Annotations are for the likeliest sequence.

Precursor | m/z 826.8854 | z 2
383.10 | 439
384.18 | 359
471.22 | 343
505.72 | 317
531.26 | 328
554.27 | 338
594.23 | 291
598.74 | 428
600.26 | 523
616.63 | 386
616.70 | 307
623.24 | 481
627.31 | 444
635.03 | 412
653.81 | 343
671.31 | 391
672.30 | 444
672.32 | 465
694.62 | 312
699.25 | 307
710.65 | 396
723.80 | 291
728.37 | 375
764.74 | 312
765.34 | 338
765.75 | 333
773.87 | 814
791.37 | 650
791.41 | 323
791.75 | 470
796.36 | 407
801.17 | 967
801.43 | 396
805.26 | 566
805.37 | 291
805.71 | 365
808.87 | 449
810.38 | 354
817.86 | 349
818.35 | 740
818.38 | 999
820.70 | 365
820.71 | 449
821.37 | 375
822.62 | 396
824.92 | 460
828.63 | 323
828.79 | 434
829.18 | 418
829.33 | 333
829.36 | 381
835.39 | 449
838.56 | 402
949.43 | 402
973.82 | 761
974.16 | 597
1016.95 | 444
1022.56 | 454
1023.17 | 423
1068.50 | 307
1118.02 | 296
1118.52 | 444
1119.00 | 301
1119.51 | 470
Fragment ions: no assignments
Suggested sequence: unassigned

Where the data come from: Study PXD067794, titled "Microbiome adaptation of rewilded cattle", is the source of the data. Taxonomy: Bos taurus. Protease used: trypsin. Spectra were acquired on timsTOF Pro.